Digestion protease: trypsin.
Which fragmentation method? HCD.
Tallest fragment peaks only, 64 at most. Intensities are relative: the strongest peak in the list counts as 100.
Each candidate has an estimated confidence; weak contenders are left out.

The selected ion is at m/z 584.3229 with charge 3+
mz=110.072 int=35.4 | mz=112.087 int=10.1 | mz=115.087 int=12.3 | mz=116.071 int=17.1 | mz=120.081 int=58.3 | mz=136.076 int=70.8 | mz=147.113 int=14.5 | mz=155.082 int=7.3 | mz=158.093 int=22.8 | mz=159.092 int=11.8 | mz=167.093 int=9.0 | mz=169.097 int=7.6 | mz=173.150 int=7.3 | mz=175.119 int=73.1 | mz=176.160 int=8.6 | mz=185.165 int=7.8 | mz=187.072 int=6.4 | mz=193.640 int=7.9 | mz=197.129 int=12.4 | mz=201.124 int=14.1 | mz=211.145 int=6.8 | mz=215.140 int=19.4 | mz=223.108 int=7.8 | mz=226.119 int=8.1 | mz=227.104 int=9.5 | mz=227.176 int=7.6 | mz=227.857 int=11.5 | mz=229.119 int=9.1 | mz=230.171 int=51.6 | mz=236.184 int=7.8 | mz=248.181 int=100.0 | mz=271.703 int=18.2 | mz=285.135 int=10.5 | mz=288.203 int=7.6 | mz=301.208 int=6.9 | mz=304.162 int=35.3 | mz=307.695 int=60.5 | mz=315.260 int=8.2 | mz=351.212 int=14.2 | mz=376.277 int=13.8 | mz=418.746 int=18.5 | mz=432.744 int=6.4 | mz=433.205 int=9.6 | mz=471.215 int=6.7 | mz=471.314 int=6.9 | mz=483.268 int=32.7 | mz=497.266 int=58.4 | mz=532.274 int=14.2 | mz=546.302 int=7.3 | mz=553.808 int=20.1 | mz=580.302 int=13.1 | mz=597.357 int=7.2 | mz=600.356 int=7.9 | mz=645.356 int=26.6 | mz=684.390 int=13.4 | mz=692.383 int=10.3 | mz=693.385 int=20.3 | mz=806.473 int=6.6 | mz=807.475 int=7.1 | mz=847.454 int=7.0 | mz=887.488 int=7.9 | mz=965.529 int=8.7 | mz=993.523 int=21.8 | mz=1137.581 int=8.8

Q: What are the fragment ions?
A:
- 175.119: y1 +R
- 304.162: y2 +E
- 433.205: y3 +E
- 532.274: y4 +V
- 645.356: y5 +L
- 887.488: y7 +EI
- 1137.581: y9 +SY
- 193.640: b1++ +(+229.16)-R
- 307.695: b3++ +LD
- 351.212: b4++ +S
- 432.744: b5++ +Y
- 993.523: b6 +E
- 497.266: b6++
- 553.808: b7++ +I
- 158.093: y1-NH3
- 597.357: b3-NH3
- 684.390: b4-NH3
- 847.454: b5-NH3
- 965.529: a6
- 201.124: int(LD-CO)
- 227.176: int(IL)
- 229.119: int(LD)
- 112.087: R-NH3 immonium
- 136.076: Y immonium
- 230.171: whole tag

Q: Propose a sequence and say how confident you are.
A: (+229.16)-RLDSYEILVEER - confident

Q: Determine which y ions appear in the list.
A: y1, y2, y3, y4, y5, y7 and y9.

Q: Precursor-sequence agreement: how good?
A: The calculated value is m/z 584.3227, and the resulting error is +0.3 ppm.

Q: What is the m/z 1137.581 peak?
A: The peak at m/z 1137.581 is y9: the last 9 residues (SYEILVEER), charge 1+.

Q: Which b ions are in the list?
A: b1, b3, b4, b5, b6 and b7.